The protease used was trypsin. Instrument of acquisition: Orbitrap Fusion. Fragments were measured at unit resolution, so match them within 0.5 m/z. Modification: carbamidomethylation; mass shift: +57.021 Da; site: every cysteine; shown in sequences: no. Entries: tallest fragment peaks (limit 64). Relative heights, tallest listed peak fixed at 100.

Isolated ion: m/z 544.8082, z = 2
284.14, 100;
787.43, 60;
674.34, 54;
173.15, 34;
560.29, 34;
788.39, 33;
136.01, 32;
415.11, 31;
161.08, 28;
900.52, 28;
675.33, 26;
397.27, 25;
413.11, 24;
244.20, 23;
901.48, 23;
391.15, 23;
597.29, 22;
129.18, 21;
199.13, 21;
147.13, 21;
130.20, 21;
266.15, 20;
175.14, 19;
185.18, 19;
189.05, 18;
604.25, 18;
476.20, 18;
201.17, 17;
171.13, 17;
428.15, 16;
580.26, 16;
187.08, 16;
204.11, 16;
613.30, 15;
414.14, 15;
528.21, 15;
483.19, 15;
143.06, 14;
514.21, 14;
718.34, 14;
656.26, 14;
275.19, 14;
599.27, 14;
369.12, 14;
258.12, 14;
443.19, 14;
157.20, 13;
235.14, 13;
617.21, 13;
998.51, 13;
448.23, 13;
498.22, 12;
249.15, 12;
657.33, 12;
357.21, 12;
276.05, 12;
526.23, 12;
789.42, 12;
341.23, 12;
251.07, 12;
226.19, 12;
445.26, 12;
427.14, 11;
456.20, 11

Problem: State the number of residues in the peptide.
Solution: Peptide length = 9 residues.

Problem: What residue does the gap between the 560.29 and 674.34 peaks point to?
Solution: It works out to 114.05, which fits asparagine (N) (residue mass 114.04).

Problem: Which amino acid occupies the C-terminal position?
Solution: Lysine (K).

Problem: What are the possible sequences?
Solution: TSLLNYLHK [secure]

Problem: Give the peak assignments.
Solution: y2 (284.14) | y6 (787.43) | y5 (674.34) | y4 (560.29) | y6 iso1 (788.39) | immonium Y (136.01) | b4 (415.11) | a2 (161.08) | y7 (900.52) | y3 (397.27) | y1 (147.13) | y2-H2O (266.15) | b2 (189.05) | b2-H2O (171.13)

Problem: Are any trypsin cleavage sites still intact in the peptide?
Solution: No, none.